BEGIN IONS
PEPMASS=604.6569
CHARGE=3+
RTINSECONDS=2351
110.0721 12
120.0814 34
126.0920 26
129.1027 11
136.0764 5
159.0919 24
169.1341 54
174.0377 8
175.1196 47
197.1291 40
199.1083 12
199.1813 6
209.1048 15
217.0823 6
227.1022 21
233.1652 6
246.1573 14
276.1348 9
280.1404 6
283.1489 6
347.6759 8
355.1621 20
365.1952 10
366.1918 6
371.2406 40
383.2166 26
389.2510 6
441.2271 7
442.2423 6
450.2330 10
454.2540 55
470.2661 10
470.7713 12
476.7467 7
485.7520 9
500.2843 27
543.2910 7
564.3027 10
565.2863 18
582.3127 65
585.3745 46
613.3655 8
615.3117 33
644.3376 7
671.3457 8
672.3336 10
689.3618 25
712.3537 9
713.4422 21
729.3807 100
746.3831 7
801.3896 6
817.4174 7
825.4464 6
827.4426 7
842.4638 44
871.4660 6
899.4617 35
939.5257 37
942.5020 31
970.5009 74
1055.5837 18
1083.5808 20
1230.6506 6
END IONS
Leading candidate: ASLRDEK[+42.0106]GALFQAHAR - tentative, 50%; [+42.0106]-ASLRDEKGALFQAHAR - tentative, 50%
Localization is not certain.
Precursor neutral mass: 1810.949 Da
Fragment assignments for the leading candidate: 175.1196: y(1); 246.1573: y(2); 383.2166: y(3); 454.2540: y(4); 582.3127: y(5); 729.3807: y(6); 365.1952: y(6)^2; 842.4638: y(7); 827.4426: y(14)^2; 543.2910: b(5); 672.3336: b(6); 899.4617: b(8); 450.2330: b(8)^2; 970.5009: b(9); 485.7520: b(9)^2; 1083.5808: b(10); 1230.6506: b(11); 366.1918: y(3)-NH3; 565.2863: y(5)-NH3; 283.1489: y(5)-NH3^2; 712.3537: y(6)-NH3; 825.4464: y(7)-NH3; 441.2271: b(8)-H2O^2; 476.7467: b(9)-H2O^2; 671.3457: b(12)-NH3^2; 644.3376: a(6); 871.4660: a(8); 942.5020: a(9); 1055.5837: a(10); 209.1048: int AH; 276.1348: int FQ; 280.1404: int AHA; 110.0721: immonium H; 120.0814: immonium F; 126.0920: immonium K(ac)-NH3

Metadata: Sampled organism(s): Homo sapiens. For digestion, trypsin was used. The technique used to fragment the peptides was HCD.